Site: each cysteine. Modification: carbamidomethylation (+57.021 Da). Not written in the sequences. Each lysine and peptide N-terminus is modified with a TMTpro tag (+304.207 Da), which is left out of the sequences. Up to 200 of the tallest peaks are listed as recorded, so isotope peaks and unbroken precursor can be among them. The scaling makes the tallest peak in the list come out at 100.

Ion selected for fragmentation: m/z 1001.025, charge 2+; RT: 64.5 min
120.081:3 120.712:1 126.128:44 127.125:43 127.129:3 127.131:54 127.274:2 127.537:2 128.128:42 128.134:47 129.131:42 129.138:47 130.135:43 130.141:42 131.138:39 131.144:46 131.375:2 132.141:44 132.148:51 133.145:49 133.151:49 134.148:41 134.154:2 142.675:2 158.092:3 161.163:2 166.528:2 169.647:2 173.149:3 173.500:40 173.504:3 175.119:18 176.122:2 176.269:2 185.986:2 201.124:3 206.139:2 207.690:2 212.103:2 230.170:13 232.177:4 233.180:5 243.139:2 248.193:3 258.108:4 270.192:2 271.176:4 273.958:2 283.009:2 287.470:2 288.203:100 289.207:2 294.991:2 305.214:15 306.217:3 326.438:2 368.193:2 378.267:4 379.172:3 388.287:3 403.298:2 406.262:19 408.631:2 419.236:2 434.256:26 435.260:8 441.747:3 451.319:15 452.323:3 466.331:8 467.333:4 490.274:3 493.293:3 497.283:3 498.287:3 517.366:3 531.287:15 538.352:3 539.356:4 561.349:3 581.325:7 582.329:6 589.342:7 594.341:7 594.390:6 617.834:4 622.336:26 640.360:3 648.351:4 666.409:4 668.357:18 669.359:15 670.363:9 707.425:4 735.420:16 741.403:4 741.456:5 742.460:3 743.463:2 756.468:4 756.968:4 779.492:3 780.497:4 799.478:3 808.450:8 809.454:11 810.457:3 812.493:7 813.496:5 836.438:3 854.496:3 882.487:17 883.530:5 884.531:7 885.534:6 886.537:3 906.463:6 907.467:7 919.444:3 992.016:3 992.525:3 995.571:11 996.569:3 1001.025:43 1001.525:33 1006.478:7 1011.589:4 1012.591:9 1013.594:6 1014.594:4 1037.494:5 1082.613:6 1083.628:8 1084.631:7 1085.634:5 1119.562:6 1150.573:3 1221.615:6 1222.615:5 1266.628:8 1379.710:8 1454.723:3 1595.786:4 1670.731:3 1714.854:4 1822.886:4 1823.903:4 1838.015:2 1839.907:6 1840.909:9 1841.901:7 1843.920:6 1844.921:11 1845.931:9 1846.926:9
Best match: TSEIFLSSTAEGADLR, probability 99%
Modified residues: only the fixed ones; Elemental formula: C80[13C]7H142N20[15N]2O31; Theoretical neutral mass: 2000.0387 Da; Intensity explained: 68%
Identified fragments: 175.119 [y1], 288.203 [y2], 531.287 [y5], 919.444 [y9], 1006.478 [y10], 1119.562 [y11], 1266.628 [y12], 1379.710 [y13], 1595.786 [y15], 406.262 [b1], 493.293 [b2], 622.336 [b3], 735.420 [b4], 882.487 [b5], 995.571 [b6], 1082.613 [b7], 158.092 [y1-NH3], 270.192 [y2-H2O], 271.176 [y2-NH3], 378.267 [a1], 594.341 [a3], 707.425 [a4], 854.496 [a5], 992.016 [p-H2O 2+], 1001.025 [p 2+], 201.124 [LS internal], 258.108 [AEG internal], 120.081 [F immonium], 305.214 [tag ion], 126.128 [reporter], 127.125 [reporter], 127.129 [reporter], 127.131 [reporter], 128.128 [reporter], 128.134 [reporter], 129.131 [reporter], 129.138 [reporter], 130.135 [reporter], 130.141 [reporter], 131.138 [reporter], 131.144 [reporter], 132.141 [reporter], 132.148 [reporter], 133.145 [reporter], 133.151 [reporter], 134.148 [reporter], 134.154 [reporter], 176.122 [y1 iso1], 289.207 [y2 iso1], 306.217 [tag ion iso1], 992.525 [p-H2O 2+ iso1], 996.569 [b6 iso1], 1001.525 [p 2+ iso1]

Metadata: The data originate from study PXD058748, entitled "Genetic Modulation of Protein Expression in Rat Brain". The sample is from Rattus norvegicus. Recorded for this sample: material: whole brain. Proteins were cut into peptides with trypsin. Which instrument and fragmentation? Orbitrap Fusion and HCD.